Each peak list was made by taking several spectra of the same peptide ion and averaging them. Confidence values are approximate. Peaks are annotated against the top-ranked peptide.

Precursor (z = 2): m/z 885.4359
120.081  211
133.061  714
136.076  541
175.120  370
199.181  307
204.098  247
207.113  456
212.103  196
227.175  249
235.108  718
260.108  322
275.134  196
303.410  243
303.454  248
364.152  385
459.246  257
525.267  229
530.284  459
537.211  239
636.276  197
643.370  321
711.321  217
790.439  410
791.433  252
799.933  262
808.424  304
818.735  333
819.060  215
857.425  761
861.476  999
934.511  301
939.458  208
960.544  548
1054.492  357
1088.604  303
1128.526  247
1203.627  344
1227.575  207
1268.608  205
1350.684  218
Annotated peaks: 175.120 -> y1; 459.246 -> y3; 530.284 -> y4; 643.370 -> y5; 790.439 -> y6; 861.476 -> y7; 960.544 -> y8; 1088.604 -> y9; 1203.627 -> y10; 120.081 -> F immonium; 136.076 -> Y immonium; 791.433 -> y6 iso1
First choice: [Propionyl]-YAEFDQVAFLAFHR - near certain, 99%
Chemical formula: C85H116N20O22
Theoretical neutral mass: 1768.8573 Da
Explained intensity: 36%
Bond coverage: 9 of 13
Residues the ladder does not order: Y1-F4, F12-H13

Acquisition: The biological material was derived from Escherichia coli. The experiment used HCD for fragmentation.